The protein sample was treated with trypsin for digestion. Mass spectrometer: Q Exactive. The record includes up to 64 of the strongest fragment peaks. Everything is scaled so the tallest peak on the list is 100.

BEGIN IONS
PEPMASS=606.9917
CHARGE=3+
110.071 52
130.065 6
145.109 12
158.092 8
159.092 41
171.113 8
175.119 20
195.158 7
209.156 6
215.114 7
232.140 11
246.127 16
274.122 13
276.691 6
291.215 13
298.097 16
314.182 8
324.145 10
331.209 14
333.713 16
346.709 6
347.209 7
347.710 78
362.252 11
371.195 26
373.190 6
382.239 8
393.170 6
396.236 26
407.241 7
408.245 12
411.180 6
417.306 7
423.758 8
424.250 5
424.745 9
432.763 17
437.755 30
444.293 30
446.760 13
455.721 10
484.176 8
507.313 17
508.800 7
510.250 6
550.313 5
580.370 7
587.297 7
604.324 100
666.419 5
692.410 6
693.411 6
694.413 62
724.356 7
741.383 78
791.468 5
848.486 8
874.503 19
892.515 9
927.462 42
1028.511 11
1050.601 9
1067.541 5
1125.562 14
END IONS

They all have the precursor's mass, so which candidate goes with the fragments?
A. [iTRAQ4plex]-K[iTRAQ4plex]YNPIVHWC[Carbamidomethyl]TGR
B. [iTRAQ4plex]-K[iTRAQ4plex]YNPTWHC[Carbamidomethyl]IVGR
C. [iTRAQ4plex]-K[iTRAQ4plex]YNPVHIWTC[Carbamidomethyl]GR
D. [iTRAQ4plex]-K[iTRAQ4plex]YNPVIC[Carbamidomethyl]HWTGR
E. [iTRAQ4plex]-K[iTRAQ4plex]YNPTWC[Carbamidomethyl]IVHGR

Answer: B

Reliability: 99%
Annotated peaks:
175.119 → y1
232.140 → y2
331.209 → y3
444.293 → y4
604.324 → y5
741.383 → y6
371.195 → y6(2+)
927.462 → y7
1028.511 → y8
1125.562 → y9
417.306 → b1
209.156 → b1(2+)
580.370 → b2
694.413 → b3
347.710 → b3(2+)
791.468 → b4
396.236 → b4(2+)
892.515 → b5
446.760 → b5(2+)
158.092 → y1-NH3
215.114 → y2-NH3
314.182 → y3-NH3
587.297 → y5-NH3
724.356 → y6-NH3
455.721 → y7-NH3(2+)
874.503 → b5-H2O
437.755 → b5-H2O(2+)
666.419 → a3
246.127 → internal C[Carbamidomethyl]I-CO
274.122 → internal C[Carbamidomethyl]I
298.097 → internal HC[Carbamidomethyl]
324.145 → internal WH
373.190 → internal C[Carbamidomethyl]IV
411.180 → internal HC[Carbamidomethyl]I
484.176 → internal WHC[Carbamidomethyl]
510.250 → internal HC[Carbamidomethyl]IV
110.071 → immonium H
159.092 → immonium W
145.109 → intact tag